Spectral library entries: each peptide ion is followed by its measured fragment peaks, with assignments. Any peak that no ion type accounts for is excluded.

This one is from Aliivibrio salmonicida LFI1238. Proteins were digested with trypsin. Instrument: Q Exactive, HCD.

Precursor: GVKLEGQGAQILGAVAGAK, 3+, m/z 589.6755
[129.066,9%] "int(GA)"
[129.102,44%] "a2+"
[147.113,10%] "y1+"
[157.097,6%] "b2+"
[171.113,7%] "int(LG)"
[186.087,7%] "int(GQ)"
[200.103,7%] "int(AQ)"
[214.155,6%] "int(QI-CO)"
[218.150,6%] "y2+"
[228.134,9%] "int(GAV)"
[242.149,8%] "int(QI)"
[257.124,10%] "int(QGA)"
[268.165,24%] "b3-NH3+"
[275.171,26%] "y3+"
[299.171,6%] "int(GAVA)"
[346.208,33%] "y4+"
[380.265,4%] "b4-H2O+"
[385.213,5%] "b8++"
[398.276,6%] "b4+"
[445.276,14%] "y5+"
[516.314,11%] "y6+"
[527.320,9%] "b5+"
[556.308,4%] "y7-NH3+"
[573.335,100%] "y7+"
[686.419,62%] "y8+"
[712.401,4%] "b7+"
[769.419,11%] "b8+"
[799.503,22%] "y9+"
[840.458,8%] "b9+"
[910.534,6%] "y10-NH3+"
[927.562,7%] "y10+"
[951.495,5%] "b10-NH3+"
[968.514,18%] "b10+"
[1081.600,5%] "b11+"
Confidence: 99%

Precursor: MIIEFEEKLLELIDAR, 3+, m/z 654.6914
[158.092,3%] "y1-NH3+"
[175.119,12%] "y1+"
[199.181,10%] "int(II-CO)"
[201.123,7%] "int(ID-CO)"
[215.139,14%] "int(IE-CO)"
[217.137,100%] "a2+"
[227.175,6%] "int(II)"
[229.118,5%] "int(ID)"
[229.129,3%] "y2-NH3+"
[240.134,11%] "int(EK-H2O)"
[241.082,3%] "int(EE-H2O)"
[243.134,21%] "int(IE)"
[245.132,33%] "b2+"
[246.156,74%] "y2+"
[249.123,9%] "int(EF-CO)"
[258.145,4%] "int(EK)"
[259.092,5%] "int(EE)"
[259.108,4%] "int(EF-H2O)"
[277.118,11%] "int(EF)"
[344.156,2%] "y3-NH3+"
[356.218,3%] "int(IIE)"
[358.216,4%] "b3+"
[361.183,10%] "y3+"
[388.151,4%] "int(EFE-H2O)"
[390.202,4%] "int(IEF)"
[406.160,8%] "int(EFE)"
[474.267,9%] "y4+"
[519.244,2%] "int(IEFE)"
[535.203,3%] "int(EFEE)"
[535.832,3%] "y9++"
[587.351,17%] "y5+"
[600.354,3%] "y10++"
[716.394,22%] "y6+"
[738.409,10%] "y12++"
[794.423,3%] "y13-NH3++"
[802.929,6%] "y13++"
[829.477,28%] "y7+"
[859.473,9%] "y14++"
[942.561,26%] "y8+"
[1070.657,9%] "y9+"
[1199.699,7%] "y10+"
[1328.742,4%] "y11+"
[1475.813,3%] "y12+"
Confidence: 99%